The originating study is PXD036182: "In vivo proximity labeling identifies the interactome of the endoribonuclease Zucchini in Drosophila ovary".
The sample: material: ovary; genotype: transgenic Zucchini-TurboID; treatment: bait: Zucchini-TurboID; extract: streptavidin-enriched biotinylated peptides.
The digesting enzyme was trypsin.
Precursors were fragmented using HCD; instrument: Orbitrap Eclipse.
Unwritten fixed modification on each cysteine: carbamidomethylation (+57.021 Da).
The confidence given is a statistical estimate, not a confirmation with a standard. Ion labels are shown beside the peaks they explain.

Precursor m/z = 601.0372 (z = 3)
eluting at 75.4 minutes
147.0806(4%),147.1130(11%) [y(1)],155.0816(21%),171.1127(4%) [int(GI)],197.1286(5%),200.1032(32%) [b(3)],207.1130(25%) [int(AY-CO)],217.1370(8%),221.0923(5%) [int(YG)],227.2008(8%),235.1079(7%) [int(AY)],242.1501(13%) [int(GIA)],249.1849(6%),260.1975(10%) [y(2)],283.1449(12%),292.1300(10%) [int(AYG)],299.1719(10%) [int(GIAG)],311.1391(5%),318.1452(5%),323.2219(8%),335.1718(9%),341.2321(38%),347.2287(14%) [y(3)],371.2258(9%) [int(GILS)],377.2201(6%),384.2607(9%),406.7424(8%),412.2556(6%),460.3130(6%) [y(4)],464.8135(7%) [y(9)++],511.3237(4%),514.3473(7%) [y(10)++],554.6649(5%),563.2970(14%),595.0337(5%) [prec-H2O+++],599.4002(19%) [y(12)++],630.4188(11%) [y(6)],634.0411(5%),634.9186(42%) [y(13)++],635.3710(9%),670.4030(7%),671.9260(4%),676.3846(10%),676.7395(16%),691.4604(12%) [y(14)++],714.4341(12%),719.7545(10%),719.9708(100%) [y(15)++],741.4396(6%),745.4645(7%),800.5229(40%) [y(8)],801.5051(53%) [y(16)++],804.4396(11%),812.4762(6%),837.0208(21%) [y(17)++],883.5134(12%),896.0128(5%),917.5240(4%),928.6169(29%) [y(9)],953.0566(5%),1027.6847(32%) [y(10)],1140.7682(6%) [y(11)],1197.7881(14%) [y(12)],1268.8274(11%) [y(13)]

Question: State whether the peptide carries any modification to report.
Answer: No, there is none to report.

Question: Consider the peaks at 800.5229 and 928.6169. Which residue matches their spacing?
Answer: Delta = 128.0940; match: lysine (K) (residue mass 128.0950).

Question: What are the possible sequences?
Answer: GAAYGIAGIVKGLGILSLK
Conf.: 0.99
Other contenders: nothing close

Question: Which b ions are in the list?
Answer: b3.